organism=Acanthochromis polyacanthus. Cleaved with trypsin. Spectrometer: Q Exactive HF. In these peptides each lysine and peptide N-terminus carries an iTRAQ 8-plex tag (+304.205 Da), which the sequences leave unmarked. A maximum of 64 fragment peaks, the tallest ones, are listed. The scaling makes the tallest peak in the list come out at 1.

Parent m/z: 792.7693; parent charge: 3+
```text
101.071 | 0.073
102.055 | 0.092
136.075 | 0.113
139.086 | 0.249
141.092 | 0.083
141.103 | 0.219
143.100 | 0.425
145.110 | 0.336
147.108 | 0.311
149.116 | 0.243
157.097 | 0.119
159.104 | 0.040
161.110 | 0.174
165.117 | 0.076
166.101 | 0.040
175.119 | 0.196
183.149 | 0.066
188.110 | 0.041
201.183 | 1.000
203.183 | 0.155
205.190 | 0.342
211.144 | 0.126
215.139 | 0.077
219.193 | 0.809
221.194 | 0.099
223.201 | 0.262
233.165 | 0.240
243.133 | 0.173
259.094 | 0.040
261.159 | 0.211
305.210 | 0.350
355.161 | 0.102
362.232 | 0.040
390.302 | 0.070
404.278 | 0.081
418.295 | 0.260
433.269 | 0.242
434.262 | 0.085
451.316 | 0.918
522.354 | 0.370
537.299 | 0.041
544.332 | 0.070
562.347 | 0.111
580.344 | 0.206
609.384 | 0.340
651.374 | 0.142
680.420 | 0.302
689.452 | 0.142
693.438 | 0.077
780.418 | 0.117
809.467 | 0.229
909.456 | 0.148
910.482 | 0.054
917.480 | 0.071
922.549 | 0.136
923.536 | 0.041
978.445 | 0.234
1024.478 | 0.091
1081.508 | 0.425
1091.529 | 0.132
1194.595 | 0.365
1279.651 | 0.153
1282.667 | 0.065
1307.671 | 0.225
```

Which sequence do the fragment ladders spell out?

A neutral mass of 2375.286 Da follows from the precursor at m/z 792.7693 with charge 3+.

y-ion ladder, read starting at the C-terminus, from H2O plus a proton (19.018):
y1 451.316: +432.298 = K(+304.21)
y2 522.354: +71.038 = A
y3 609.384: +87.030 = S
y4 680.420: +71.036 = A
y5 809.467: +129.047 = E
y6 922.549: +113.082 = L/I
Difference between MH+ and the last y ion: 1453.74 = an unread stretch

b series, N-terminal residue first, counted from a proton (1.007):
b1 433.269: +432.262 = Q with the terminal +304.21
b2 580.344: +147.075 = F
b3 651.374: +71.030 = A
b4 780.418: +129.044 = E
b5 909.456: +129.038 = E
b6 1024.478: +115.022 = possibly D
b7 1081.508: +57.030 = G
b8 1194.595: +113.087 = L/I
b9 1307.671: +113.076 = L/I

Joining the ladders at b 1307.671 and y 922.549: 147.08 = F

So far the sequence reads QFAEE<gap 115.022>GLLFLEASAK, with masses in place of the unread parts. L = Leu or Ile.

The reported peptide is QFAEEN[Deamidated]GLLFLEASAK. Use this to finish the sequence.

N[Deamidated] accounts for the 115.022 gap (calc. 115.027).
Whole peptide: calculated 2375.283 Da, measured 2375.286.

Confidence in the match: firm, 99%
Peak identities: 451.316 [y1+], 522.354 [y2+], 609.384 [y3+], 680.420 [y4+], 809.467 [y5+], 922.549 [y6+], 433.269 [b1+], 580.344 [b2+], 651.374 [b3+], 780.418 [b4+], 909.456 [b5+], 1024.478 [b6+], 1081.508 [b7+], 1194.595 [b8+], 1307.671 [b9+], 101.071 [imm Q], 102.055 [imm E], 305.210 [tag ion]